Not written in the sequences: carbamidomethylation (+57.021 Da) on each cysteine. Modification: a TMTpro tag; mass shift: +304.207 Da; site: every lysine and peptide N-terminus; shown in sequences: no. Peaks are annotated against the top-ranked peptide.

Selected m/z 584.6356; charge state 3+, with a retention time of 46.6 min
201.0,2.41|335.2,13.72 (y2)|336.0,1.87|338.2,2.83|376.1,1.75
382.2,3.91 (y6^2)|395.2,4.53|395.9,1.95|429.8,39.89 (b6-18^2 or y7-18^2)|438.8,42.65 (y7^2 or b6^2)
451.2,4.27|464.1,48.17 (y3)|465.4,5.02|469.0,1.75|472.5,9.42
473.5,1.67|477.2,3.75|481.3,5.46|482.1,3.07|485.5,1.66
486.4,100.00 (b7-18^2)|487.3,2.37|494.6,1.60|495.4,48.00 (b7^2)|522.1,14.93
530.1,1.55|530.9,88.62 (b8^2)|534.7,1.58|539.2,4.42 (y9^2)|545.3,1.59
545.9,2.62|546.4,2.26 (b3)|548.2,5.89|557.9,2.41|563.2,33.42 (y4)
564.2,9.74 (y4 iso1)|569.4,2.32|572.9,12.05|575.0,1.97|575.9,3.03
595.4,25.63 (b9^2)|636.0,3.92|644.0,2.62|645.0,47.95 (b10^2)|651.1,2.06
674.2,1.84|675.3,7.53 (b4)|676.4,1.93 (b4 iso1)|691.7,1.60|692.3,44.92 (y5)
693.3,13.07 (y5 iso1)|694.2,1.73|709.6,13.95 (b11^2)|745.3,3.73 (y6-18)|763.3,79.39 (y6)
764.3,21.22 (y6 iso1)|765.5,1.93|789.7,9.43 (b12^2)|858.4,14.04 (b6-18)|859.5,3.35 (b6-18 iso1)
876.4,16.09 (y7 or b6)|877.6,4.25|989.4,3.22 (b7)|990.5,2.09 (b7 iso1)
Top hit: AGLENSLAEVECR, almost certain
Formula: C66[13C]7H123N19[15N]2O26S; Share of listed intensity explained: 86%; Protein: Keratin, type I cytoskeletal 15 (Krt15, Q61414); Position in protein: 337-349

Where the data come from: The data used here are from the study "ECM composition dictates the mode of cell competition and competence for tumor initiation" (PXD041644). The material is from Mus musculus. Dermis lysed in SDS/TEAB, S-Trap digestion with trypsin, TMTpro labelling of 12 samples, PNGaseF, high-pH RP-HPLC into 24 fractions, nanoLC on a 110 cm µPAC column, Orbitrap Fusion Lumos. Experimental condition: material: dermis. Protein cleavage by trypsin. The instrument was Orbitrap Fusion Lumos, and the fragmentation method was CID. Fragments were measured at unit resolution, so match them within 0.5 m/z.